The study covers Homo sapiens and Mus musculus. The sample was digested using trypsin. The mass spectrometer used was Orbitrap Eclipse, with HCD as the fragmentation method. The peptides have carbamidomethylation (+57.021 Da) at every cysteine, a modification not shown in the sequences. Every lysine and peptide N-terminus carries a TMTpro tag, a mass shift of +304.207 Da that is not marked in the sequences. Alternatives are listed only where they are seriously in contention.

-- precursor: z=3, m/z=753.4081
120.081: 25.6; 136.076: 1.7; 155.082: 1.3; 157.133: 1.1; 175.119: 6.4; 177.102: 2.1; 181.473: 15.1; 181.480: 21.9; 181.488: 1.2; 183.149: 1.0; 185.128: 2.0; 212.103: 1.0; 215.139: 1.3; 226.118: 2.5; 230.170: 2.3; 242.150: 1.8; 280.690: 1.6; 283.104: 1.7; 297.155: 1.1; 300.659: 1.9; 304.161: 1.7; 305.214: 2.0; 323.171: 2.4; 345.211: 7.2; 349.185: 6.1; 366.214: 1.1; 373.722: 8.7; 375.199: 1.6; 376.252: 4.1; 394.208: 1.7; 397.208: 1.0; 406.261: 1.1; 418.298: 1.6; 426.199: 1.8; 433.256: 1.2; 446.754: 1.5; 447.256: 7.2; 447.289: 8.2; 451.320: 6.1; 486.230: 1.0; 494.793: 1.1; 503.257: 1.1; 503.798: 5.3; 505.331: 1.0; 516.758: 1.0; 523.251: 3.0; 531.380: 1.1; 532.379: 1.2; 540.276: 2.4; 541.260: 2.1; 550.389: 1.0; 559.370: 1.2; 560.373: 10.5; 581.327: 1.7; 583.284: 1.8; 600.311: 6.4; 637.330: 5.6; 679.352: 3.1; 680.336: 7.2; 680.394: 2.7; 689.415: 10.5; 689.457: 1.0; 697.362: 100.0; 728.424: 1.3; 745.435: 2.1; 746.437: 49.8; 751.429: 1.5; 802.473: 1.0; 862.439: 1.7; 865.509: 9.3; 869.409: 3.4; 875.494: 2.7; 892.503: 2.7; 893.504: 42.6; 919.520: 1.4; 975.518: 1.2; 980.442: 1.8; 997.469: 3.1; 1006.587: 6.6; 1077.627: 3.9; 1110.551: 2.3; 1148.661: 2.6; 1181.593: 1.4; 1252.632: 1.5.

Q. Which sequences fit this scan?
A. AALEGFLAALQGDPPQAER, secure, 99%

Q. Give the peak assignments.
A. 175.119: y1 | 304.161: y2 | 375.199: y3 | 503.257: y4 | 600.311: y5 | 300.659: y5++ | 697.362: y6 | 349.185: y6++ | 869.409: y8 | 997.469: y9 | 1110.551: y10 | 1181.593: y11 | 1252.632: y12 | 376.252: b1 | 447.289: b2 | 560.373: b3 | 689.415: b4 | 746.437: b5 | 893.504: b6 | 1006.587: b7 | 1077.627: b8 | 1148.661: b9 | 486.230: y4-NH3 | 583.284: y5-NH3 | 679.352: y6-H2O | 680.336: y6-NH3 | 426.199: y8-H2O++ | 980.442: y9-NH3 | 728.424: b5-H2O | 875.494: b6-H2O | 532.379: a3 | 865.509: a6 | 157.133: internal-AL-CO | 185.128: internal-AL | 226.118: internal-PQ | 242.150: internal-LQ | 297.155: internal-PQA | 323.171: internal-PPQ | 394.208: internal-PPQA | 523.251: internal-PPQAE | 120.081: immonium F | 305.214: intact tag

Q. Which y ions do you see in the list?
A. y1, y2, y3, y4, y5, y6, y8, y9, y10, y11 and y12.

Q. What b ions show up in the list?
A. b1, b2, b3, b4, b5, b6, b7, b8 and b9.